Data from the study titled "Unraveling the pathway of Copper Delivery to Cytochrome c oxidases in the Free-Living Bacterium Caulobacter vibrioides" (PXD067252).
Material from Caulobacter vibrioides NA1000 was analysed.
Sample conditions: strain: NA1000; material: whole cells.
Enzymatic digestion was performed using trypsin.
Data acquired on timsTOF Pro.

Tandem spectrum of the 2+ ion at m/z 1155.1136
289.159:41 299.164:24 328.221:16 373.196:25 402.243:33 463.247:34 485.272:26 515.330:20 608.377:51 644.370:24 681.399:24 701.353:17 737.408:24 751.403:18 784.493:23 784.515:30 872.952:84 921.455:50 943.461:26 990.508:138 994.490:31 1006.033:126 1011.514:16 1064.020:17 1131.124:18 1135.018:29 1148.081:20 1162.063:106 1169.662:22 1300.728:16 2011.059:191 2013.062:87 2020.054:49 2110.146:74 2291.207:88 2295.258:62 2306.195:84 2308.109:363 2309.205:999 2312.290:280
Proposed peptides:
  QAVPLVQ(deam)SDAPLVGTGMEAVVAR [85%]
Molecular formula: C100H169N27O33S
Calculated monoisotopic mass: 2308.2097 Da
Protein match: DNA-directed RNA polymerase subunit beta (rpoB, B8GZW7)
Measured neutral mass: 2308.213 Da
Residues the ladder does not order: Q1-A2, P4-V6, S8-V13, G14-M17, A19-R23
Peak annotations:
- y5, 515.330
- y6, 644.370
- y10, 990.508
- y20, 2011.059
- y20++, 1006.033
- y21, 2110.146
- b6, 608.377
- b7, 737.408
- b9-H2O, 921.455